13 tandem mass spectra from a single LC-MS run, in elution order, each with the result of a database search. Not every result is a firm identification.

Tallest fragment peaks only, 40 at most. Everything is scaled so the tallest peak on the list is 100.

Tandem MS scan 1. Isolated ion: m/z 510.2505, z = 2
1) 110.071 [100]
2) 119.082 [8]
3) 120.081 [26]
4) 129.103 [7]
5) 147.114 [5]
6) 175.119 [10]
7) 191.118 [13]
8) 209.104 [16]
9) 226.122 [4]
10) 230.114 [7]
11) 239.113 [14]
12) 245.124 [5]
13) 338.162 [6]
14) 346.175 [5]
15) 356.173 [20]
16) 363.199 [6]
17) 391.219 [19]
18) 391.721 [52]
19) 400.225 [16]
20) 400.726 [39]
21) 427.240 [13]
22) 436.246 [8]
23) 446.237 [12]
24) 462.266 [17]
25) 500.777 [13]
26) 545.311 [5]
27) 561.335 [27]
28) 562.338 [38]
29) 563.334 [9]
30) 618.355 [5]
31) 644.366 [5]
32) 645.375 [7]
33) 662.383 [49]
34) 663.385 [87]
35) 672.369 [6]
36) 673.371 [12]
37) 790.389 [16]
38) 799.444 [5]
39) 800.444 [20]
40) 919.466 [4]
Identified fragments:
* 175.119 = y1+
* 230.114 = b2+
* 245.124 = y2-NH3+
* 446.237 = y4+
* 545.311 = y5+
* 790.389 = y7+
Best match: TQNMVPSSR (confidence 75%)

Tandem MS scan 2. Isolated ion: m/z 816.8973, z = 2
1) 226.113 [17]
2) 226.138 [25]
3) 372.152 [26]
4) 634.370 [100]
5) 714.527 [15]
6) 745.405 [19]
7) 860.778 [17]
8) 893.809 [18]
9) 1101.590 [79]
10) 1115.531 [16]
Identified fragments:
* 372.152 = b4+
* 634.370 = y6+
* 745.405 = y7-NH3+
* 1101.590 = y10+
Best match: AGNEC[Carbamidomethyl]PELQPPVHGK (confidence 60%)

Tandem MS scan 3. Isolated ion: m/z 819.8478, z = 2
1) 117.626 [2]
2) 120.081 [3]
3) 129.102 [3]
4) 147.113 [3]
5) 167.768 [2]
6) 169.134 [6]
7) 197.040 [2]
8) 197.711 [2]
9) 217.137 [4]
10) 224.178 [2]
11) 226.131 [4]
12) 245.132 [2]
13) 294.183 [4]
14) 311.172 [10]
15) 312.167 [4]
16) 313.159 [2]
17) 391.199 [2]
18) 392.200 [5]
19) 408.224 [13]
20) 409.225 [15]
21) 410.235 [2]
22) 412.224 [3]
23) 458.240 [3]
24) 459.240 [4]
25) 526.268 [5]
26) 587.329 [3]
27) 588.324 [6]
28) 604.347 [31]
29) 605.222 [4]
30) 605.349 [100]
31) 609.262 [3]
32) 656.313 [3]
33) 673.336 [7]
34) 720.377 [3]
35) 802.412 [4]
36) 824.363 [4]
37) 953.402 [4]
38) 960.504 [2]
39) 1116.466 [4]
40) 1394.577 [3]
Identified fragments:
* 129.102 = y1-H2O+
* 147.113 = y1+
* 217.137 = a2+
* 245.132 = b2+
* 609.262 = y5+
* 824.363 = y7+
* 953.402 = y8+
* 1116.466 = y9+
* 1394.577 = y11+
Best match: IMDYYETNSQC[Carbamidomethyl]SK (confidence 90%)

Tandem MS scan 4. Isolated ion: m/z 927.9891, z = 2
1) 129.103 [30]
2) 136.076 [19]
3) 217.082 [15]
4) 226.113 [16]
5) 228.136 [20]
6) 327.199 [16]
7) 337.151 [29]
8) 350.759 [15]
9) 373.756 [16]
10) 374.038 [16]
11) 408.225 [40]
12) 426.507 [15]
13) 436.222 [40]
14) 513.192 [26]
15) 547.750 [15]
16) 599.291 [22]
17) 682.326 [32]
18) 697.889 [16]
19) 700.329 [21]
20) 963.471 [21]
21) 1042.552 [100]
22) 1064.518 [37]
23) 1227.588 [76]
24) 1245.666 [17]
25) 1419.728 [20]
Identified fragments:
* 129.103 = y1-H2O+
* 136.076 = Imm-Y
* 228.136 = QV internal
* 337.151 = b3+
* 408.225 = a4+
* 436.222 = b4+
* 599.291 = b5+
* 682.326 = b6-H2O+
* 700.329 = b6+
* 1042.552 = y9+
* 1419.728 = y12+
Best match: [Glu->pyro-Glu]-EPQVYTLPPSRDELTK (confidence 40%)

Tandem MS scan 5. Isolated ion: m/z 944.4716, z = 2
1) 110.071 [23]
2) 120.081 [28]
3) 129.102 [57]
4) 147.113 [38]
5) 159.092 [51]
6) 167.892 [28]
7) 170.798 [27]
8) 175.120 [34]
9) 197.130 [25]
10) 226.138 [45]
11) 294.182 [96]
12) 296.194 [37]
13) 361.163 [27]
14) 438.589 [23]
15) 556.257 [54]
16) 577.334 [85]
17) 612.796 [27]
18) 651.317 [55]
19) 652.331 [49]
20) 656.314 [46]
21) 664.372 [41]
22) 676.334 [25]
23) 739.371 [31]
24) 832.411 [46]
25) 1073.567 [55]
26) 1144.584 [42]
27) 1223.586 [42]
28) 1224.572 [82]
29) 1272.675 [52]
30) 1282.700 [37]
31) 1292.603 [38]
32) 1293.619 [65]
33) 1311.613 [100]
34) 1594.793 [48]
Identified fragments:
* 110.071 = Imm-H
* 120.081 = Imm-F
* 129.102 = y1-H2O+
* 147.113 = y1+
* 294.182 = y2+
* 556.257 = b9++
* 577.334 = y5+
* 612.796 = b10++
* 651.317 = b5+
* 656.314 = b11++
* 664.372 = y6+
* 1224.572 = b10+
* 1293.619 = b11-H2O+
* 1311.613 = b11+
* 1594.793 = y14+
Best match: HRLEDMEQ[Deamidated]ALSPSVFK (confidence 80%)

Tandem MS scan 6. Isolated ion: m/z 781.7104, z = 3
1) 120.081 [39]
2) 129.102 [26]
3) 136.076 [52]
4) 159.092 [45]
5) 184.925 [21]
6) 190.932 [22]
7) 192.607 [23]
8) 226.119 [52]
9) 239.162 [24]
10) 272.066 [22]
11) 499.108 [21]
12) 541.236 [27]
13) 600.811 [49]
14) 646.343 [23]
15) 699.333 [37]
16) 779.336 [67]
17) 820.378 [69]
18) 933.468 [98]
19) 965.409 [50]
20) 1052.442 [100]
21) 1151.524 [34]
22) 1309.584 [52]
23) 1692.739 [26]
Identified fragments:
* 129.102 = y1-H2O+
* 136.076 = Imm-Y
* 159.092 = Imm-W
* 779.336 = y7+
* 820.378 = b6+
* 933.468 = b7+
* 965.409 = y8+
* 1052.442 = y9+
* 1151.524 = y10+
* 1309.584 = y12+
Best match: ERGQWYLVGTVSWGDDC[Carbamidomethyl]GKK via the M+2 peak (confidence 90%)

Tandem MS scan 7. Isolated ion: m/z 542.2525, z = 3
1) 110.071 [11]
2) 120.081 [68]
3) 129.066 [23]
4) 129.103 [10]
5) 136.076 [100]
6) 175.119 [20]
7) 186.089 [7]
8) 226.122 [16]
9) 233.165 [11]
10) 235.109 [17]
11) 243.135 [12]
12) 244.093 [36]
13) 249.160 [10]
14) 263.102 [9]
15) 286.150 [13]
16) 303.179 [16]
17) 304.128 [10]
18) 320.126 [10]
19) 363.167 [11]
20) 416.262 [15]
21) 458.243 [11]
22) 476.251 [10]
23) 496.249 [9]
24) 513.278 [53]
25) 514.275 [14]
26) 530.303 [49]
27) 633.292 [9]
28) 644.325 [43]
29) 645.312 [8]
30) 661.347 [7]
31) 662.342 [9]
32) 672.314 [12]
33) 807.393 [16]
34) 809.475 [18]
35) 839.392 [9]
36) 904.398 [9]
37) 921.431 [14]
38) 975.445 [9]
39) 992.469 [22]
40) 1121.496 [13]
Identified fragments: no ion series assigned
Best match: unidentified

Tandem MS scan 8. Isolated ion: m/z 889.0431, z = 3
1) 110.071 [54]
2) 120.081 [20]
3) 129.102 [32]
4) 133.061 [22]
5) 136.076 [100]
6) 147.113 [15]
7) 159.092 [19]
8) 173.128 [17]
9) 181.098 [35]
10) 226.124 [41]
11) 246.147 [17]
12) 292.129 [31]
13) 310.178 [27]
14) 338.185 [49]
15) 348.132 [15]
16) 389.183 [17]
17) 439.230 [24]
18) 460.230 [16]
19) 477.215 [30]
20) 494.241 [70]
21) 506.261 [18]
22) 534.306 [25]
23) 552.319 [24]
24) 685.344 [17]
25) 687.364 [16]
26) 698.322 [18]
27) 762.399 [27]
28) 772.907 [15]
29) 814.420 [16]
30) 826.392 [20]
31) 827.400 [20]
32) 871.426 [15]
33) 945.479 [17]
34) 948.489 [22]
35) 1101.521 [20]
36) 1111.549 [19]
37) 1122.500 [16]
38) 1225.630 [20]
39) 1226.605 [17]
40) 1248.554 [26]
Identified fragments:
* 120.081 = Imm-F
* 129.102 = y1-H2O+
* 136.076 = Imm-Y
* 147.113 = y1+
* 159.092 = Imm-W
* 310.178 = y2+
* 494.241 = y3-H2O+
* 826.392 = y6+
* 827.400 = y6+ M+1
* 1101.521 = y8+
* 1248.554 = y9+
Best match: DQDNDLNTGNC[Carbamidomethyl]AVM[Oxidation]FQGAWW[Oxidation]YK (confidence 20%) / DQDNDLNTGNC[Carbamidomethyl]AVM[Oxidation]FQGAW[Oxidation]WYK (confidence 20%)
Positional isomers that this scan does not fully resolve.

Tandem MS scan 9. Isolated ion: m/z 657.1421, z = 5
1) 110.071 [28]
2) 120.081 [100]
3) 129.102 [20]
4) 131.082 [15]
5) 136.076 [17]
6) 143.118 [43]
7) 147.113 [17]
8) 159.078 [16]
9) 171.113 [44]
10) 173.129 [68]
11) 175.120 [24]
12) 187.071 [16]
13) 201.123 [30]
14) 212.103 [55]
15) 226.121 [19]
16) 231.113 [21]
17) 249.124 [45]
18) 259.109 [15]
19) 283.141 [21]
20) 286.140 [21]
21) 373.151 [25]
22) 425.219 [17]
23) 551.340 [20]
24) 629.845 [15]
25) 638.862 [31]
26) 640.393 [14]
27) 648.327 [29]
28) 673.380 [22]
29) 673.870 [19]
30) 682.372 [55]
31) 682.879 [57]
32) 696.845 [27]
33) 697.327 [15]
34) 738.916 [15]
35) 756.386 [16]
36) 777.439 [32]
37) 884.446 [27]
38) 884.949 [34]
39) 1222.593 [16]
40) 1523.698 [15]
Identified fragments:
* 110.071 = Imm-H
* 143.118 = a2+
* 171.113 = b2+
* 175.120 = y1+
* 283.141 = PNA internal
* 286.140 = b3+
* 551.340 = y4-H2O+
* 629.845 = y11-H2O++
* 638.862 = y11++
* 640.393 = y5+
* 673.380 = y12-H2O++
* 673.870 = y12-NH3++
* 682.372 = y12++
* 682.879 = y12++ M+1
* 696.845 = b14++
* 738.916 = y13++
* 756.386 = b8+
* 777.439 = y6+
* 1523.698 = b15+
Best match: VADALTNAVAHVDDMPNALSALSDLHAH[Oxidation]KLR (confidence 35%)

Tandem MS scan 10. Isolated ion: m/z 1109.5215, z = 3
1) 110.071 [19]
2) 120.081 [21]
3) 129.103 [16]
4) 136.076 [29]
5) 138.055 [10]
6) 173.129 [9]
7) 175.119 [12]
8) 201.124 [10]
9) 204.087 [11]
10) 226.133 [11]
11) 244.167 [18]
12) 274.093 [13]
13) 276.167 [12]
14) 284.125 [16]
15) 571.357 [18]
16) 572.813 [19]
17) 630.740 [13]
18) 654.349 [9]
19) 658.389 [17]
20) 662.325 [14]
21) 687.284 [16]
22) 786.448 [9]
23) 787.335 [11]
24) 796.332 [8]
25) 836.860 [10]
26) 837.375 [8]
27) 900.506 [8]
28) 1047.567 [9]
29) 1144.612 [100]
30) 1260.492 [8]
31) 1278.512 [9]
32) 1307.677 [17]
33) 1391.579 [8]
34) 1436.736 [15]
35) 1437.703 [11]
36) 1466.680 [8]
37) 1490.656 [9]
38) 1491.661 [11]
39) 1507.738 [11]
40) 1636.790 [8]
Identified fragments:
* 120.081 = Imm-F
* 136.076 = Imm-Y
* 173.129 = VT-CO internal
* 175.119 = y1+
* 201.124 = VT internal
* 276.167 = y2+
* 571.357 = y5+
* 572.813 = y10++
* 630.740 = b11-H2O++
* 654.349 = y11++
* 658.389 = y6+
* 687.284 = b12-H2O++
* 786.448 = y7+
* 787.335 = b14-H2O++
* 796.332 = b14++
* 836.860 = b15-H2O++
* 837.375 = b15-NH3++
* 900.506 = y8+
* 1047.567 = y9+
* 1144.612 = y10+
* 1260.492 = b11-H2O+
* 1307.677 = y11+
* 1391.579 = b12+
* 1436.736 = y12+
* 1490.656 = b13+
* 1491.661 = b13+ M+1
* 1507.738 = y13+
* 1636.790 = y14+
Best match: C[Pyro-carbamidomethyl]KPEDTAC[Carbamidomethyl]MTTLVTVEAEYPFNQSPVVTR (confidence 60%)

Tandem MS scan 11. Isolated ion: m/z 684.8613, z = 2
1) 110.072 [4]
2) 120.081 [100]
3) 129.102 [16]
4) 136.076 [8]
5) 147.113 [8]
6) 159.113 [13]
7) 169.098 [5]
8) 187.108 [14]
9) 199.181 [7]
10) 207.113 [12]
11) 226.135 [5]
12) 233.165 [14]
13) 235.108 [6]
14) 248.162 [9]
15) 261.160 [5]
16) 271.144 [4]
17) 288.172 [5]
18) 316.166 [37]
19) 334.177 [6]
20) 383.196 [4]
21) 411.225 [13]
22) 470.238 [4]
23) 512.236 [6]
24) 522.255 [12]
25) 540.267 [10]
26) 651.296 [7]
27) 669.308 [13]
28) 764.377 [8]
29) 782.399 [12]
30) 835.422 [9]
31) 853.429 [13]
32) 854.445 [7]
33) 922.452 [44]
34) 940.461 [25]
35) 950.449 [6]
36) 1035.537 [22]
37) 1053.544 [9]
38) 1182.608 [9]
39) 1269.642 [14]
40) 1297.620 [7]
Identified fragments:
* 120.081 = Imm-F
* 129.102 = y1-H2O+
* 136.076 = Imm-Y
* 147.113 = y1+
* 159.113 = a2+
* 169.098 = b2-H2O+
* 187.108 = b2+
* 207.113 = SF-CO internal
* 233.165 = FL-CO internal
* 235.108 = SF internal
* 248.162 = y2+
* 261.160 = FL internal
* 316.166 = b3-H2O+
* 334.177 = b3+
* 383.196 = S[Dehydrated]ALE internal
* 411.225 = y3+
* 522.255 = y4-H2O+
* 540.267 = y4+
* 651.296 = y5-H2O+
* 669.308 = y5+
* 764.377 = y6-H2O+
* 782.399 = y6+
* 835.422 = y7-H2O+
* 853.429 = y7+
* 922.452 = y8+
* 1035.537 = y9+
* 1182.608 = y10+
* 1269.642 = y11+
Best match: VSFLS[Dehydrated]ALEEYTK (confidence 85%)

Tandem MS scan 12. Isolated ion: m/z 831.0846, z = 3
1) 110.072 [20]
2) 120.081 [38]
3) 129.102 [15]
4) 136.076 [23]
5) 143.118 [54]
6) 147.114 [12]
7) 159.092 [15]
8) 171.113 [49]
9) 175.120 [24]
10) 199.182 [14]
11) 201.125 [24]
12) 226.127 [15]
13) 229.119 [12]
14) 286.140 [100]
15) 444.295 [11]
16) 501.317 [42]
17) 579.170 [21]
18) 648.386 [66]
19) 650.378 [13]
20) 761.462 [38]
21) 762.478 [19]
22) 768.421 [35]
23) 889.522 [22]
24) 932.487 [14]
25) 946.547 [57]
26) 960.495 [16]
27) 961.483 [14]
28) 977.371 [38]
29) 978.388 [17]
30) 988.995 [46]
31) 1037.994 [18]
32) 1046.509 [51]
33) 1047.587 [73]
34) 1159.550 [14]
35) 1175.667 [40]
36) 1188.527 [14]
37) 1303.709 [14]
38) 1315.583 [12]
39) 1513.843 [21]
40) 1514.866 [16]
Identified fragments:
* 120.081 = Imm-F
* 143.118 = a2+
* 171.113 = b2+
* 175.120 = y1+
* 201.125 = LD-CO internal
* 229.119 = LD internal
* 286.140 = b3+
* 444.295 = y4+
* 501.317 = y5+
* 648.386 = y6+
* 761.462 = y7+
* 889.522 = y8+
* 946.547 = y9+
* 961.483 = y18++
* 978.388 = b10+
* 1037.994 = y20-H2O++
* 1047.587 = y10+
* 1175.667 = y11+
* 1188.527 = b12+
* 1303.709 = y12+
* 1513.843 = y14+
Best match: GLDLNGGPDDPLQQTGQLFGGLVR with an aluminium ion in place of three protons (+23.958 Da) (unlocalised) (confidence 90%)

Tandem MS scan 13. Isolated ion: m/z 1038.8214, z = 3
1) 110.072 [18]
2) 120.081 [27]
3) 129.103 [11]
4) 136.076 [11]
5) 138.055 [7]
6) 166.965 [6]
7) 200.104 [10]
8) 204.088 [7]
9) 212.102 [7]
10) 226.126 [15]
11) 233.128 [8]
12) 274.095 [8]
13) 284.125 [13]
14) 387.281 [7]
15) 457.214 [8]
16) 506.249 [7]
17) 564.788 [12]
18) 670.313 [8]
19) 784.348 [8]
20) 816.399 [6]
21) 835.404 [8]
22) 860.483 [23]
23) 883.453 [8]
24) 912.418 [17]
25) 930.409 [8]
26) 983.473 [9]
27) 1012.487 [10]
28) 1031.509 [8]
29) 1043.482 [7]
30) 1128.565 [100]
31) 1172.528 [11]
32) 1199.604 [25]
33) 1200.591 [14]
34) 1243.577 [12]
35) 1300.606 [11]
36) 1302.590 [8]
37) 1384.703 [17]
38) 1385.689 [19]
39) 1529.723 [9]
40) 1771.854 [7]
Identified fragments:
* 120.081 = Imm-F
* 200.104 = QA internal
* 564.788 = y10++
* 930.409 = b8+
* 1031.509 = y9+
* 1043.482 = b9+
* 1128.565 = y10+
* 1172.528 = b10+
* 1199.604 = y11+
* 1243.577 = b11+
* 1300.606 = b12+
* 1384.703 = y13+
Best match: FGQDFSTFLEAGVEMAGQAPSQEDRAQVV (confidence 90%)

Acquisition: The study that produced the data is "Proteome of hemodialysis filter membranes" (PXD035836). organism=Homo sapiens. Sample conditions: material: hemodialysis membrane eluate; clinical group: end stage renal disease; treatment: hemodialysis; extract: chaotropic buffer elution; time: day 5; method: Orbitrap Exploris 480 with FAIMS. Enzymatic digestion was performed using trypsin. Fragmentation technique: HCD.